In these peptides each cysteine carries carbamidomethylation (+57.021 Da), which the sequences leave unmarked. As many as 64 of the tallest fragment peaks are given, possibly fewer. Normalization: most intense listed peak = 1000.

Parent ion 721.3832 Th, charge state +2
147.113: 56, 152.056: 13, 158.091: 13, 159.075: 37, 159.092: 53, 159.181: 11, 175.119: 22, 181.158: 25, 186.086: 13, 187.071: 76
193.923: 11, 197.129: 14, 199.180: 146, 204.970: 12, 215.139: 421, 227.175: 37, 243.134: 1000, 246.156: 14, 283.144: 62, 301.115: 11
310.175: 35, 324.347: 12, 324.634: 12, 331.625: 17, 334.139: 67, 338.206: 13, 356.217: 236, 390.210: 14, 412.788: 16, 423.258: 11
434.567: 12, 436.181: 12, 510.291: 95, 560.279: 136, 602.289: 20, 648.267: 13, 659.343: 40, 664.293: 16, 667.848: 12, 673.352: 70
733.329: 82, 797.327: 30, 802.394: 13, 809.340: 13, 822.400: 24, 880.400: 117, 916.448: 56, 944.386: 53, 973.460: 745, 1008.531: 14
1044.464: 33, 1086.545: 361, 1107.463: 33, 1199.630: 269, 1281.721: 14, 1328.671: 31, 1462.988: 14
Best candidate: IEIIGNEYSLYK 0.99
Chemical formula: C67H104N14O21 | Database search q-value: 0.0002 | Species: Caenorhabditis elegans | Residues the ladder does not order: G5-N6
Peaks accounted for:
243.134: b2
973.460: y8
215.139: a2
1086.545: y9
1199.630: y10
356.217: b3
199.180: int(II-CO)
510.291: y4
673.352: y5
147.113: y1
227.175: int(II)
310.175: y2
1328.671: y11
338.206: b3-H2O
802.394: y6
301.115: int(GNE)
423.258: y3

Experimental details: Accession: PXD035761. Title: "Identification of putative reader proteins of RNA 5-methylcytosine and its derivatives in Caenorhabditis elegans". Species: Caenorhabditis elegans. Proteolysis was carried out with trypsin. These spectra were measured on Q Exactive. Processing: isotope clusters collapsed and converted to charge 1; other peaks left as measured.